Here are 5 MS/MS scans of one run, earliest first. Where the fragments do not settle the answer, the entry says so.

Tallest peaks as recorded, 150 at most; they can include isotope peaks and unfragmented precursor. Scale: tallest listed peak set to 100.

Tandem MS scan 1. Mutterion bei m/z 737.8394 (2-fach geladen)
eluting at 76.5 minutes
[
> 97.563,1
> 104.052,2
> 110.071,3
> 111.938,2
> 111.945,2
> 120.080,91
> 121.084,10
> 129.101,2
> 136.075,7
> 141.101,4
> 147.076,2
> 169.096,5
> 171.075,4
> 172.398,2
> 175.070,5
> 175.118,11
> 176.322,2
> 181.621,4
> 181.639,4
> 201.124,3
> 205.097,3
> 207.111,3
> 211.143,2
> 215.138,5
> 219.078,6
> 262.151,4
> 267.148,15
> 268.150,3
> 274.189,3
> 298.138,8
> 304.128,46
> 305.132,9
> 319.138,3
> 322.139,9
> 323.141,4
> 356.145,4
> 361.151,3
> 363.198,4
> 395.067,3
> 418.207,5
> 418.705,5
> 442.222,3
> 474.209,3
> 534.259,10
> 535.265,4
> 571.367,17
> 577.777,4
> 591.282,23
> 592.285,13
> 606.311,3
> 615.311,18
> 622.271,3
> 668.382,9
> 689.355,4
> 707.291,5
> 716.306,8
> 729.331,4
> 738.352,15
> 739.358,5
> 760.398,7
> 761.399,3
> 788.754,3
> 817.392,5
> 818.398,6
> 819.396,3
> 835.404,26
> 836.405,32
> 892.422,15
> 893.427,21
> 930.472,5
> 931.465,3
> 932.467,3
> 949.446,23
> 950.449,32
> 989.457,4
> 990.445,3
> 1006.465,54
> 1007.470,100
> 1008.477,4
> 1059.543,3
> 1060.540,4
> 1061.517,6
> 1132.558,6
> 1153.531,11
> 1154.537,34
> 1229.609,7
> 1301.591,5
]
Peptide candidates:
1) SSFFGGGPFGGNTSR	firm
Peak identities: immonium F = 120.080, immonium F M+1 = 121.084, a2 = 147.076, b2 = 175.070, y1 = 175.118, int. FG = 205.097, y2 = 262.151, b3-H2O = 304.128, b3-H2O M+1 = 305.132, int. FGGG = 319.138, b3 = 322.139, b3 M+1 = 323.141, y3 = 363.198, y8^2 = 418.207, y8^2 M+1 = 418.705, y5 = 534.259, y5 M+1 = 535.265, y6 = 591.282, y6 M+1 = 592.285, parent-NH3^2 = 729.331, y8-H2O = 817.392, y8 = 835.404, y9 = 892.422, y10 = 949.446, y11 = 1006.465, y12 = 1153.531

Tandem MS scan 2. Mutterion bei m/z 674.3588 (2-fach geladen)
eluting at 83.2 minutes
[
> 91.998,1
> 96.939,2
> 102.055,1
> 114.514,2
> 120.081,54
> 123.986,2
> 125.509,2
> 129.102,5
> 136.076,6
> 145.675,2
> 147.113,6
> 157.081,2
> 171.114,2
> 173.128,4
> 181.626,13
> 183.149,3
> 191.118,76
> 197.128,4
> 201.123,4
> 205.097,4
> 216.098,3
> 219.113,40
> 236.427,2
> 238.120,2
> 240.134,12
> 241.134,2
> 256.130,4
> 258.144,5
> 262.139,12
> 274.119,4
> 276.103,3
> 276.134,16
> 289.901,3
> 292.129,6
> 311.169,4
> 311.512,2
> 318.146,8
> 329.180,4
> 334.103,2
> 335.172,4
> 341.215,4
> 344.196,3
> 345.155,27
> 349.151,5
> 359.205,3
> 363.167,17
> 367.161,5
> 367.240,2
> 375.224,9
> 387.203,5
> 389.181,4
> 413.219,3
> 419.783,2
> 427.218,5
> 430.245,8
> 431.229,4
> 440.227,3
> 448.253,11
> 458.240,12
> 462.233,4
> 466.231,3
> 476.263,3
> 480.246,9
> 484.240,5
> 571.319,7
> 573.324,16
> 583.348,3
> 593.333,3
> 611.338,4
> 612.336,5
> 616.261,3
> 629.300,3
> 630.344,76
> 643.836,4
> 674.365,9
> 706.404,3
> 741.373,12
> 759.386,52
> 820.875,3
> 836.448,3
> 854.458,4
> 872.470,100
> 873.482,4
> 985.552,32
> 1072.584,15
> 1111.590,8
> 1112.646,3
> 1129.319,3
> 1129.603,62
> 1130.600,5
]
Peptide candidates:
1) AFGSILEGPTIDK	firm
Peak identities: immonium E = 102.055, immonium F = 120.081, y1-H2O = 129.102, y1 = 147.113, int. SI-CO = 173.128, a2 = 191.118, int. SI = 201.123, int. FG = 205.097, b2 = 219.113, int. GPT-H2O = 238.120, int. GSI-H2O = 240.134, int. GSI-H2O M+1 = 241.134, int. GPT = 256.130, int. GSI = 258.144, y2 = 262.139, int. FGS-H2O = 274.119, b3 = 276.134, int. FGS = 292.129, a4 = 335.172, b4-H2O = 345.155, b4 = 363.167, y3 = 375.224, int. PTID = 427.218, b5-H2O = 458.240, b6-H2O = 571.319, y5 = 573.324, y6-H2O = 612.336, y6 = 630.344, y7-H2O = 741.373, y7 = 759.386, y8-H2O = 854.458, y8 = 872.470, y9 = 985.552, y10 = 1072.584, y11-H2O = 1111.590, y11 = 1129.603, y11 M+1 = 1130.600

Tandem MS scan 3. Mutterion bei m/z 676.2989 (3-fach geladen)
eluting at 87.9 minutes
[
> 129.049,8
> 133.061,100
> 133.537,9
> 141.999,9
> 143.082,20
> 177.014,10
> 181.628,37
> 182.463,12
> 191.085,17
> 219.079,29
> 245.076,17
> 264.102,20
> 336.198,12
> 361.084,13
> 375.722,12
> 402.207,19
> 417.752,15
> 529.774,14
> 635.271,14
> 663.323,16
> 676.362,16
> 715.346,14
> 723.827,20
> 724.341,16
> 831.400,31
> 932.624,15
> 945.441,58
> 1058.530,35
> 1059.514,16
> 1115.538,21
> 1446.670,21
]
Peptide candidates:
1) SDFREPVNIGSDEMVSMN	good
Protein's organism: Arabidopsis thaliana
Peak identities: y1 = 133.061, int. SM-CO = 191.085, int. SM = 219.079, int. DE = 245.076, y2 = 264.102, b9^2 = 529.774, b5 = 635.271, b13^2 = 723.827, b7 = 831.400, b8 = 945.441, b9 = 1058.530, b10 = 1115.538, b13 = 1446.670

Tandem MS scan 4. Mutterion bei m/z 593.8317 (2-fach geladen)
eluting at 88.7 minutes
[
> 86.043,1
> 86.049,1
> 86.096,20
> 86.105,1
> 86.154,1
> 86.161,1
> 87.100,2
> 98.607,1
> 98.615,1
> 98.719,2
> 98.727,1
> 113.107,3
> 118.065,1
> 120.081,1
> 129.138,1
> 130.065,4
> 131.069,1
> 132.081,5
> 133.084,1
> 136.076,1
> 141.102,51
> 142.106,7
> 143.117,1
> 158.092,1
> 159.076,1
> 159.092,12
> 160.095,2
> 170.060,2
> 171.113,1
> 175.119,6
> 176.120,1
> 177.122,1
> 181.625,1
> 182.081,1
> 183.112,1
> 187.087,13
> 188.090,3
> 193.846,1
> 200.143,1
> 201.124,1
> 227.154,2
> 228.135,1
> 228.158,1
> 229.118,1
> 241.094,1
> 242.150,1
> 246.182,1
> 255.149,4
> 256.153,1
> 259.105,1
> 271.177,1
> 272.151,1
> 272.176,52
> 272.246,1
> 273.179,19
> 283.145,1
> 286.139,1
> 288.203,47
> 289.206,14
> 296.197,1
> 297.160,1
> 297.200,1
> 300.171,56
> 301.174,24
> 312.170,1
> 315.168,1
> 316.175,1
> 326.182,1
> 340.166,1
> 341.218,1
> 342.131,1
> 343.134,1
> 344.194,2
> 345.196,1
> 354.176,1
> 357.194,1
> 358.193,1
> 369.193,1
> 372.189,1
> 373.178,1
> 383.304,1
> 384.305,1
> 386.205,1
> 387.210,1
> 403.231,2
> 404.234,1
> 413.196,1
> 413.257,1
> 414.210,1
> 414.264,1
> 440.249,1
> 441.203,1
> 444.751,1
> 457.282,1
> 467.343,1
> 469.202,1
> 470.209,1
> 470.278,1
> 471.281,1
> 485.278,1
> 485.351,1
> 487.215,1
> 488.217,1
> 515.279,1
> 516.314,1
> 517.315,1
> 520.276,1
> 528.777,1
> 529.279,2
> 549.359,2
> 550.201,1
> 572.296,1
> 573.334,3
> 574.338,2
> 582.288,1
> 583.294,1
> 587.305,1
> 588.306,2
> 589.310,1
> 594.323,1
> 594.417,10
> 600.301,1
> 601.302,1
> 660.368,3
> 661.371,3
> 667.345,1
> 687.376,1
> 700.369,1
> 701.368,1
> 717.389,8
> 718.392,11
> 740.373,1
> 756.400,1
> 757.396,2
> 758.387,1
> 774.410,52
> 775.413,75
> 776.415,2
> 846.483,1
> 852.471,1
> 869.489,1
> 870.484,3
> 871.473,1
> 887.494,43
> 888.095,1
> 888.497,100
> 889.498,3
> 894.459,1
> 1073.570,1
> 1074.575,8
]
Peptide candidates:
1) IWIGGSGIDLR	firm
Peak identities: immonium L/I = 86.096, int. IG-CO = 143.117, y1-NH3 = 158.092, immonium W = 159.092, immonium W M+1 = 160.095, int. IG = 171.113, y1 = 175.119, y1 M+1 = 176.120, int. ID-CO = 201.124, int. IGG = 228.135, int. ID = 229.118, int. GGSG = 259.105, y2-NH3 = 271.177, a2 = 272.176, a2 M+1 = 273.179, int. GID = 286.139, y2 = 288.203, y2 M+1 = 289.206, b2 = 300.171, b2 M+1 = 301.174, int. IGGS = 315.168, int. WIG = 357.194, y3-NH3 = 386.205, y3-NH3 M+1 = 387.210, y3 = 403.231, y3 M+1 = 404.234, b3 = 413.257, b3 M+1 = 414.264, b4 = 470.278, b4 M+1 = 471.281, y4 = 516.314, y4 M+1 = 517.315, y10-NH3^2 = 528.777, y5 = 573.334, y5 M+1 = 574.338, y6 = 660.368, y7-NH3 = 700.369, y7 = 717.389, y8-H2O = 756.400, y8 = 774.410, y9-H2O = 869.489, y9 = 887.494, y10 = 1073.570

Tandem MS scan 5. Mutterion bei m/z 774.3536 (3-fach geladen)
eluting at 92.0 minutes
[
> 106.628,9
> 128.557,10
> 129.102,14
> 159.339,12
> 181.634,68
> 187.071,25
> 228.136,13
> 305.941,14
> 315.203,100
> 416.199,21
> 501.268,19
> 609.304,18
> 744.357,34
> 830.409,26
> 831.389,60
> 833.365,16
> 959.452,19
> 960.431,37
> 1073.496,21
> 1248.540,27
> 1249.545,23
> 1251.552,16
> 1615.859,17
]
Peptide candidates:
1) MGINPIMM[Oxidation]SAGELESGN[Deamidated]AGEPAK	tentative
2) MGINPIM[Oxidation]MSAGELESGN[Deamidated]AGEPAK	tentative
The peaks do not settle the modification site.
Peak identities (top candidate): y1-H2O = 129.102, int. GE = 187.071, int. IN = 228.136, y3 = 315.203, b4 = 416.199, y5 = 501.268, b6-NH3 = 609.304, y8 = 744.357, y9 = 831.389, y10 = 960.431, b12 = 1248.540, b12 M+1 = 1249.545

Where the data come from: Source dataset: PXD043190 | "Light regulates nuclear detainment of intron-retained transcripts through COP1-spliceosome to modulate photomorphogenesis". The sample under study is from Arabidopsis thaliana. Sample conditions: genotype: DCS2 overexpression (YFP tag); treatment: immunoprecipitation bait DCS2 (YFP tag). The digesting enzyme was trypsin. Instrument: Orbitrap Fusion, HCD.